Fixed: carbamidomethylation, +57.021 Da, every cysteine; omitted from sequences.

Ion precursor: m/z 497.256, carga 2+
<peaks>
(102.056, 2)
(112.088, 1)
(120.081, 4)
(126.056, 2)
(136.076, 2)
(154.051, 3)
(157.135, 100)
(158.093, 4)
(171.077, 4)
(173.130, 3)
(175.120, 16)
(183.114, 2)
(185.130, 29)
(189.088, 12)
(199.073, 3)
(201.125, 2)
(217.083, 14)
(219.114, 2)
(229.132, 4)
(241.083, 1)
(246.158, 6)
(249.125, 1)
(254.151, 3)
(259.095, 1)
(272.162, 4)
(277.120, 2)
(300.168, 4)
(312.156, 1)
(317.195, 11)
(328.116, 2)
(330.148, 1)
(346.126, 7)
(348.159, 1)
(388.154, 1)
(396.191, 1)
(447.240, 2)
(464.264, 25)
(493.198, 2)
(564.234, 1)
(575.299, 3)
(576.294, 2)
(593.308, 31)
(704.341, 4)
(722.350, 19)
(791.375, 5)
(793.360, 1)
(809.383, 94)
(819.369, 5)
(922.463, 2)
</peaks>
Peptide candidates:
1) ALSEEFAAR (firm, 99%)
Modifications: none
Calculated monoisotopic mass: 992.4927 Da
Intensity explained: 95%
Cleavages seen: 8 of 8
Protein match: Citrate synthase (CIT1, A0A1D8PSH3)
Precursor neutral mass: 992.497 Da
Matched peaks: {"102.056": "immonium E", "112.088": "immonium R-17", "120.081": "immonium F", "157.135": "a2", "158.093": "y1-17", "173.130": "int(LS-28)", "175.120": "y1", "183.114": "int(LS-18)", "185.130": "b2", "189.088": "int(SE-28)", "199.073": "int(SE-18)", "201.125": "int(LS)", "217.083": "int(SE)", "219.114": "int(FA)", "229.132": "y2-17", "241.083": "int(EE-18)", "246.158": "y2", "249.125": "int(EF-28)", "254.151": "b3-18", "259.095": "int(EE)", "272.162": "b3", "277.120": "int(EF)", "300.168": "y3-17", "317.195": "y3", "328.116": "int(SEE-18)", "330.148": "int(EFA-18)", "346.126": "int(SEE)", "348.159": "int(EFA)", "396.191": "y7-18^2", "447.240": "y4-17", "464.264": "y4", "493.198": "int(SEEF)", "575.299": "y5-18", "593.308": "y5", "704.341": "y6-18", "722.350": "y6", "791.375": "y7-18", "809.383": "y7", "922.463": "y8"}

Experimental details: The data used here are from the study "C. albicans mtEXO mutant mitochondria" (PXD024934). Sample origin: Candida albicans. Experimental condition: material: isolated mitochondria; extract: FASP trypsin digest. The proteins were cleaved with trypsin. The peptide ions were fragmented by HCD; the mass spectrometer was LTQ Orbitrap Elite.